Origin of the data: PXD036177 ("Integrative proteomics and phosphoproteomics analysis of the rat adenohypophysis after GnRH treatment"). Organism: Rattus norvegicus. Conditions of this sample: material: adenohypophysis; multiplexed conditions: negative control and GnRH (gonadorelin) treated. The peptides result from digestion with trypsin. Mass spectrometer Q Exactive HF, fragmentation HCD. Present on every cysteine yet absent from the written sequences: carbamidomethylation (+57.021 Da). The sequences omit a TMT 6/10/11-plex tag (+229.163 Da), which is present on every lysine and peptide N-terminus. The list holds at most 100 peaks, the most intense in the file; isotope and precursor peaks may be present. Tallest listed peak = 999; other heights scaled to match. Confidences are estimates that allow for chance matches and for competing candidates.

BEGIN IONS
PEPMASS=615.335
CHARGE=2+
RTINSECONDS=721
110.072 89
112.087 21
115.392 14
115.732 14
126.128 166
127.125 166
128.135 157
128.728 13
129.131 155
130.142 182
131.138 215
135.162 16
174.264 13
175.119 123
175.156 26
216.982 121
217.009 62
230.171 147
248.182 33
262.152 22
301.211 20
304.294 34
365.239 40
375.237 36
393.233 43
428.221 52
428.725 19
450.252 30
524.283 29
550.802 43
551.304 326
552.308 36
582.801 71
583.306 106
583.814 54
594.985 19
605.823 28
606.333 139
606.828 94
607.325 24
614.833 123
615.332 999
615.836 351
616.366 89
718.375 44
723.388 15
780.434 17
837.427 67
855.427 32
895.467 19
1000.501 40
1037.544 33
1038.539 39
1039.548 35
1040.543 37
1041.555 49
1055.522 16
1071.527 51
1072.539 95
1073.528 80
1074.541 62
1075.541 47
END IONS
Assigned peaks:
175.119	y1
262.152	y2
375.237	y3
723.388	y6
837.427	y8
393.233	b1
450.252	b2
718.375	b5
855.427	b6
428.221	b6(2+)
1037.544	b8-18
1038.539	b8-17
365.239	a1
606.333	p-18(2+)
615.332	p(2+)
110.072	H immonium
112.087	R-17 immonium
230.171	whole tag
126.128	tag reporter
127.125	tag reporter
128.135	tag reporter
129.131	tag reporter
130.142	tag reporter
131.138	tag reporter
428.725	b6(2+) 13C
615.836	p(2+) 13C
1039.548	b8-17 13C
1040.543	b8-17 13C2
Leading candidate: YGGPNHISR
Probability correct: 0.99
Other possibilities: nothing close
PTMs: only the fixed ones
Monoisotopic mass: 1228.6516 Da
Share of listed intensity explained: 65%
Backbone bonds with an ion: 7 of 8
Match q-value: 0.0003
Precursor neutral mass: 1228.655 Da